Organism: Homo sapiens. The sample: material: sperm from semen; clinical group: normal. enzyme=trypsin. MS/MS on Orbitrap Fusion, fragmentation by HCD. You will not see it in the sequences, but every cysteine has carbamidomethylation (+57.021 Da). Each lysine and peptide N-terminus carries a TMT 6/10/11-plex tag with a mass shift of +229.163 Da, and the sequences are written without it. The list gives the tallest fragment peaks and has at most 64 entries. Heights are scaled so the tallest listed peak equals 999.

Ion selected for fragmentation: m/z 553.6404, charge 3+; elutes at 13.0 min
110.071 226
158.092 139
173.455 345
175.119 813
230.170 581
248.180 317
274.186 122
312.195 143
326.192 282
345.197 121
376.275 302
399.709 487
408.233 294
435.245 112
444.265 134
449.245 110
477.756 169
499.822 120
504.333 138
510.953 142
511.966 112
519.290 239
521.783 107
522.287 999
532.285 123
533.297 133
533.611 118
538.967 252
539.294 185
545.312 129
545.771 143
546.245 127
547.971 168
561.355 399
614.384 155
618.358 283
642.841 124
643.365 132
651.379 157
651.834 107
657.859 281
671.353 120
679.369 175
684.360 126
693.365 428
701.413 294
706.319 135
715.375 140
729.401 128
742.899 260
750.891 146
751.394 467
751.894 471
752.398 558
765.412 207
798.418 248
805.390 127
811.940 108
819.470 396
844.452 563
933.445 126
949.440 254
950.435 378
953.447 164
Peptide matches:
  DVTNRPEVGSTVR [99%]
Modifications: only the fixed ones
Chemical formula: C66[13C]4H120N21[15N]O24
Theoretical neutral mass: 1657.8950 Da
Precursor mass error: +2.6 ppm
Intensity explained: 30%
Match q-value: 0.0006
Taxon: Homo sapiens
Order not shown by the fragments: N4-R5, P6-E7, G9-S10
What each peak is: 158.092 (y1-NH3+), 175.119 (y1+), 230.170 (tag ion), 274.186 (y2+), 345.197 (b1+), 408.233 (b5++), 444.265 (b2+), 519.290 (y5+), 545.312 (b3+), 618.358 (y6+), 642.841 (b10++), 657.859 (y12++), 684.360 (b11-H2O++), 693.365 (b11++), 742.899 (b12++), 844.452 (y8+)